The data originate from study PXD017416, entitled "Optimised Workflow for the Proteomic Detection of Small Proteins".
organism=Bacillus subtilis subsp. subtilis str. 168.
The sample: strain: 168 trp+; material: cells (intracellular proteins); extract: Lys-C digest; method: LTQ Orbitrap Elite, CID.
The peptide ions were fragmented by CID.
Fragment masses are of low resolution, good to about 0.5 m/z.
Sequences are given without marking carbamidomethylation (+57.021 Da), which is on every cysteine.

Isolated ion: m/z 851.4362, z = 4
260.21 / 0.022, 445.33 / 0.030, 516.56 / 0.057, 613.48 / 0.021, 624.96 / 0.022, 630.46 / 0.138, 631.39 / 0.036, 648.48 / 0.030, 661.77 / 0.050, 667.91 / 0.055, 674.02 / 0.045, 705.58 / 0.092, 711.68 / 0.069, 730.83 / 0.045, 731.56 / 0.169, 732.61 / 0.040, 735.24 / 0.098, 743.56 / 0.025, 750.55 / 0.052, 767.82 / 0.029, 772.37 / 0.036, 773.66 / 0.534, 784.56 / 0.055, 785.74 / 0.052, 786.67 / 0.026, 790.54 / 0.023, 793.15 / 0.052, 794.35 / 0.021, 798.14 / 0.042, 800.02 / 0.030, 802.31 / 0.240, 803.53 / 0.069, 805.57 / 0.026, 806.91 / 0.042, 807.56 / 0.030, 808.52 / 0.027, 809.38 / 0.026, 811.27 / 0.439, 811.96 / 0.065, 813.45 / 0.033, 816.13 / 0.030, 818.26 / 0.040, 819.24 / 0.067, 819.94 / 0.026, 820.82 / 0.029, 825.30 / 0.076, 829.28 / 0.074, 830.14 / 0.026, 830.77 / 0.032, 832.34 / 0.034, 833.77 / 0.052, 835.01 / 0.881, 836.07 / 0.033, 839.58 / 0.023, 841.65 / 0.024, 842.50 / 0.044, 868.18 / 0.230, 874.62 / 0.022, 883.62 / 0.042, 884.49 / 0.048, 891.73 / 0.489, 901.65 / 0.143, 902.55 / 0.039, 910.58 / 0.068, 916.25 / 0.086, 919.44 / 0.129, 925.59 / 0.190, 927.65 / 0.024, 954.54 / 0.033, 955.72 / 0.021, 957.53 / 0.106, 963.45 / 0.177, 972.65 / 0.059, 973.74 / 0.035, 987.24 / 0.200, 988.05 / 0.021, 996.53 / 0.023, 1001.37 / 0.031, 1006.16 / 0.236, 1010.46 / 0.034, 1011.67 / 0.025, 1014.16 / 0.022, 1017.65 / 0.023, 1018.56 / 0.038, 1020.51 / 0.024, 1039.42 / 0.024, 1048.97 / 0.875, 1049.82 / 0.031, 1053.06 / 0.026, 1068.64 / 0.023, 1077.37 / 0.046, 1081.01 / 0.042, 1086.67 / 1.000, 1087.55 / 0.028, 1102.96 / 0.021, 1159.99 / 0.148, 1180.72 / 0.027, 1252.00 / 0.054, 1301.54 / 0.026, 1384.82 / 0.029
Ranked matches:
- RAGYTAVISHRSGETEDSTIADIAVATNAGQIK [98%]
Molecular formula: C143H236N44O52; Precursor error: -0.5 ppm; Share of listed intensity explained: 71%; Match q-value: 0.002; Protein: Enolase (eno, P37869); Residues: 358-390; Protein's organism: Bacillus subtilis; Neutral mass: 3401.716 Da
Explained peaks: {"b32(3+)": 1086.67, "b24(3+)": 835.01, "b31(3+)": 1048.97, "b22(3+)": 773.66, "b26(3+)": 891.73, "b23(3+)": 811.27, "y8": 802.31, "b30(3+)": 1006.16, "b25(3+)": 868.18, "b29(3+)": 987.24, "b27(3+)": 925.59, "b28(3+)": 963.45, "y7": 731.56, "b22(2+)": 1159.99, "y9": 901.65, "y6": 630.46, "b9": 919.44, "b21(3+)": 735.24, "b17(2+)": 916.25, "y10": 972.65, "y8-H2O": 784.56, "y9-H2O": 883.62, "y7 M+1": 732.61, "y6 M+1": 631.39, "y10 M+1": 973.74, "y4": 445.33, "y14": 1384.82, "y2": 260.21}